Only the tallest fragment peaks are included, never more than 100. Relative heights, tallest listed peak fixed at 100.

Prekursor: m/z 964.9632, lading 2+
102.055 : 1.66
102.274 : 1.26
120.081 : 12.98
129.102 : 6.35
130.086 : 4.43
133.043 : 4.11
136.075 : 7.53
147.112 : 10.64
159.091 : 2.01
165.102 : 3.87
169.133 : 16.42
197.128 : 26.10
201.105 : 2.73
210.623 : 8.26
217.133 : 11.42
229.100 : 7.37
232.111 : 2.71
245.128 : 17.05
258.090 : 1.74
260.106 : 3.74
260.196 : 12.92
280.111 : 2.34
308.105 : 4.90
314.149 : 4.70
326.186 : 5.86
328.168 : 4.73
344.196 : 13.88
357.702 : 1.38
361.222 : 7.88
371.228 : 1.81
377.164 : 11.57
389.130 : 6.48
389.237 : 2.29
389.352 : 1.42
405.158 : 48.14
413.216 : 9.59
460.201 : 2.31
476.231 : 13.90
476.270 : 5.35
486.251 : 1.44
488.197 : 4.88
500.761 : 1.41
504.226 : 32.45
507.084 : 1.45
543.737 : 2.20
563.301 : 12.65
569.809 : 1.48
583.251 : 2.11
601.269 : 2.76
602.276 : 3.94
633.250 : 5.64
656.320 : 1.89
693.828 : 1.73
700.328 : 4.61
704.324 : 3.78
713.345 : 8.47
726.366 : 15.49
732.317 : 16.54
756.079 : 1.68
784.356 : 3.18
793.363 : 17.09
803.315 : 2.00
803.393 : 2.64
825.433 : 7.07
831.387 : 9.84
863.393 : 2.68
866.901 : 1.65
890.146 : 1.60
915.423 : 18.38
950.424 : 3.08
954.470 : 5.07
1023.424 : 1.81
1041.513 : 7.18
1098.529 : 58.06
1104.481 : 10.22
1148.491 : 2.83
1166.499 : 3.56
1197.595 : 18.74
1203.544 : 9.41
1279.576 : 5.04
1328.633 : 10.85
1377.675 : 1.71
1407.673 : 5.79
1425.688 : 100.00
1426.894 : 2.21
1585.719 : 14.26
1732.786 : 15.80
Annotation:
147.11,y1 +K
260.20,y2 +I
389.24,y3 +E
476.27,y4 +S
563.30,y5 +S
726.37,y6 +Y
825.43,y7 +V
954.47,y8 +E
1041.51,y9 +S
1098.53,y10 +G
1197.60,y11 +V
1328.63,y12 +M
1425.69,y13 +P
713.35,y13++
1585.72,y14 +C(cam)
793.36,y14++
1732.79,y15 +F
866.90,y15++
915.42,y16++ +P
197.13,b2 +VP
344.20,b3 +F
504.23,b4 +C(cam)
732.32,b6 +PM
831.39,b7 +V
1104.48,b10 +GSE
1203.54,b11 +V
129.10,y1-H2O
130.09,y1-NH3
371.23,y3-H2O
1407.67,y13-H2O
784.36,y14-H2O++
326.19,b3-H2O
169.13,a2
476.23,a4
704.32,a6
803.39,a7
201.11,internal PM-CO
217.13,internal PF-CO
229.10,internal PM
245.13,internal PF
258.09,internal C(cam)P
280.11,internal FC(cam)-CO
308.11,internal FC(cam)
328.17,internal PMV
389.13,internal C(cam)PM
405.16,internal PFC(cam)
488.20,internal C(cam)PMV
633.25,internal PFC(cam)PM
102.06,imm. E
120.08,imm. F
133.04,imm. C(cam)
136.08,imm. Y
Rank 1: VPFC(cam)PMVGSEVYSSEIK
Confidence: 0.99
Formula: C86H133N19O27S2
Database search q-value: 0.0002
Observed mass: 1927.912 Da
Residues whose order the peaks leave open: none

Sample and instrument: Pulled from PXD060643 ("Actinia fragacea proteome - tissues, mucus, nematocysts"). Source species: Actinia fragacea. Experimental condition: material: nematocysts; extract: SDT buffer protein extract, trypsin digest. Proteolysis was carried out with trypsin. MS used: Q Exactive HF.